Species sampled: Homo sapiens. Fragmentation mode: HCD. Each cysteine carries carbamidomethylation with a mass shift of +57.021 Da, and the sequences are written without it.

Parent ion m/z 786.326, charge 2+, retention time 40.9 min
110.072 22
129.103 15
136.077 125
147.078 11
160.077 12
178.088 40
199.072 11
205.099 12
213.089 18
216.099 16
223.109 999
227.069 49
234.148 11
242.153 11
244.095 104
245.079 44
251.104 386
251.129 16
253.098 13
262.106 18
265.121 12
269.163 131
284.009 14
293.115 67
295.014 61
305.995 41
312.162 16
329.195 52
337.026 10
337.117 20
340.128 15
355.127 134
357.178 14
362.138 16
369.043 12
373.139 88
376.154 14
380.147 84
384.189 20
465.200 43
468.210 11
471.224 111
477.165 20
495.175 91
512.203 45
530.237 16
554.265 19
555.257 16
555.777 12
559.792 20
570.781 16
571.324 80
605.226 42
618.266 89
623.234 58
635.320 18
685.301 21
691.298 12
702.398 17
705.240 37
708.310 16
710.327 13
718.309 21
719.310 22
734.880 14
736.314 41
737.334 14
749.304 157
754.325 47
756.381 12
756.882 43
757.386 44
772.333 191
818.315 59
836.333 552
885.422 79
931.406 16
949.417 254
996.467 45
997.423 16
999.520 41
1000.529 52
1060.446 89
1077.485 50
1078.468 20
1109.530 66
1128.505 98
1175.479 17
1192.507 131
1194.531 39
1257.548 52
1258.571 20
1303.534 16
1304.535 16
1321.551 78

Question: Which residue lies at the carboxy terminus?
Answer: That is leucine or isoleucine (L/I).

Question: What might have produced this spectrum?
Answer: SYEDQLSMM(ox)SDHL
Probability: 0.95
Close rivals: SYEDQLSM(ox)MSDHL (0.05)

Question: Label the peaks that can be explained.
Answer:
- a2, 223.109
- y7, 836.333
- b2, 251.104
- y8, 949.417
- y7-CH4SO, 772.333
- y6, 749.304
- internal EDQ-H2O, 355.127
- y2, 269.163
- y10, 1192.507
- immonium Y, 136.077
- y4, 471.224
- internal DQ, 244.095
- y10-CH4SO, 1128.505
- b4, 495.175
- y9-NH3, 1060.446
- y5, 618.266
- internal EDQ, 373.139
- b3, 380.147
- y8-CH4SO, 885.422
- y11, 1321.551
- internal YE, 293.115
- y7-H2O, 818.315
- b5, 623.234
- y11-CH4SO, 1257.548
- y9, 1077.485
- internal ED-H2O, 227.069
- precursor-CH4SO++, 754.325
- internal ED, 245.079
- b5-H2O, 605.226
- b6, 736.314
- immonium H, 110.072
- y6-CH4SO, 685.301
- b6-H2O, 718.309
- y3, 384.189
- b4-H2O, 477.165
- y5-CH4SO, 554.265
- y10-NH3, 1175.479
- y11-NH3, 1304.535
- y11-H2O, 1303.534
- y8-H2O, 931.406
- y9-H2O++, 530.237
- internal DQ-CO, 216.099
- b3-H2O, 362.138
- internal SDH, 340.128
- internal DQL, 357.178
- internal YE-CO, 265.121
- internal QL, 242.153